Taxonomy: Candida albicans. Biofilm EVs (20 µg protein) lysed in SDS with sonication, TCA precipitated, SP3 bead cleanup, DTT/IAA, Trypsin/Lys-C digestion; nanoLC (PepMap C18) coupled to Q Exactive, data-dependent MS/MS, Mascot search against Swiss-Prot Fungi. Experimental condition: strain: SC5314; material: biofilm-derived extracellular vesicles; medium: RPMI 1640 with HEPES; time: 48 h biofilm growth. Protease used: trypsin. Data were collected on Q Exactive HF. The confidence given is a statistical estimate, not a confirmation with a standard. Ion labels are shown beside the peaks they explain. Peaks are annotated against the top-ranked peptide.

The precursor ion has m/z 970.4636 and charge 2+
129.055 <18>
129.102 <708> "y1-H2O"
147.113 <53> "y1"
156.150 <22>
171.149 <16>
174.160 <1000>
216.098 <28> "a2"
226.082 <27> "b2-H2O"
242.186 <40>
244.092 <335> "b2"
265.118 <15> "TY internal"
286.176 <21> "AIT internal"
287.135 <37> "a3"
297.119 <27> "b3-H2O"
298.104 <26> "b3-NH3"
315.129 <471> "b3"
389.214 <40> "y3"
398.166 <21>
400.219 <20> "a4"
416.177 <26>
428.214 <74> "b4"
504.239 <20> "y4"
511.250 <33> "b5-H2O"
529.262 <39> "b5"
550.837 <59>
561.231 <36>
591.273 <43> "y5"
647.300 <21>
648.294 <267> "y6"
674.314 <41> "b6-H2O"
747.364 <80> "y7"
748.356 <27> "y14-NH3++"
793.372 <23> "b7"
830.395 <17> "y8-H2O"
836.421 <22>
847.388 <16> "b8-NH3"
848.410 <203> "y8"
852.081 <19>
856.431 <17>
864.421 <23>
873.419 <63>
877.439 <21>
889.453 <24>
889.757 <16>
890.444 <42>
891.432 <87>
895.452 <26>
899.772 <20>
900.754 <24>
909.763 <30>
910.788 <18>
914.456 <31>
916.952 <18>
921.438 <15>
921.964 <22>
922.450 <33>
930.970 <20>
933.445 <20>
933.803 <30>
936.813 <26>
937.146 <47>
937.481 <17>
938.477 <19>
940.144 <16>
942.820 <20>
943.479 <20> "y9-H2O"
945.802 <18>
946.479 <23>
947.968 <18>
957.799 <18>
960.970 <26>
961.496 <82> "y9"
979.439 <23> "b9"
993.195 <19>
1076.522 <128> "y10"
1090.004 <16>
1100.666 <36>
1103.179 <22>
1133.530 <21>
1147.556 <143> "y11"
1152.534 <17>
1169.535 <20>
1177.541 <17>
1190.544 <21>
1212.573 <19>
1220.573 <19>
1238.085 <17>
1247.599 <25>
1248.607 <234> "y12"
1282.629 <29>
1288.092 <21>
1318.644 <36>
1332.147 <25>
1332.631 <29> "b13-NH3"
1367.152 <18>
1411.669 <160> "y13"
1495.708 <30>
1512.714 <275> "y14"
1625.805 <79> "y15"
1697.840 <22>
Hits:
#1 NEAITYTADITVGSDNQK, 99%
Molecular formula: C81H130N22O33 | Theoretical neutral mass: 1938.9171 Da | Mass error: -2.3 ppm | Share of listed intensity explained: 60% | Cleavages seen: 15 of 17 | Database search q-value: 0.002 | Precursor neutral mass: 1938.913 Da | Specificity: one end was not made by the enzyme